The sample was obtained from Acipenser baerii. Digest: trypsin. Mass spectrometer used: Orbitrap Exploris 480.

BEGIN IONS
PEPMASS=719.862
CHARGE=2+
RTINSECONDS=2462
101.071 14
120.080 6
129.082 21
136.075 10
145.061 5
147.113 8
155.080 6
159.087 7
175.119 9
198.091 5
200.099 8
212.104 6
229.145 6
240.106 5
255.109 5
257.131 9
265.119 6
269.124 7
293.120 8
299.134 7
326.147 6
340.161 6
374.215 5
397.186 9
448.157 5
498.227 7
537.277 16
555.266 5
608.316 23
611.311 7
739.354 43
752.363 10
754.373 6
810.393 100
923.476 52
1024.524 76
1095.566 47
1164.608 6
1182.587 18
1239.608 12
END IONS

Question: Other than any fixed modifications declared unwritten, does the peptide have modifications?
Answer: No, none to report.

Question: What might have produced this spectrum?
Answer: AGAGSATLAMAYAGAR (confidence 99%)

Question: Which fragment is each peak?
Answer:
101.071	a2
136.075	immonium Y
145.061	GS internal
175.119	y1
200.099	b3
326.147	b5-H2O
374.215	y4
397.186	b6-H2O
498.227	b7-H2O
537.277	y5
608.316	y6
611.311	b8-H2O
739.354	y7
810.393	y8
923.476	y9
1024.524	y10
1095.566	y11
1182.587	y12
1239.608	y13

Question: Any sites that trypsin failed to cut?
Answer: Count: 0.

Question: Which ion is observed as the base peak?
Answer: m/z: 810.393 | Ion: y8 | Description: the last 8 residues (AMAYAGAR), charge 1+

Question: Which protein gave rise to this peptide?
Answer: Malate dehydrogenase, mitochondrial (EOD39_17712, A0A444V2R8, Acipenser ruthenus), residues 222 to 237.

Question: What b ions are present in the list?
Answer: b3.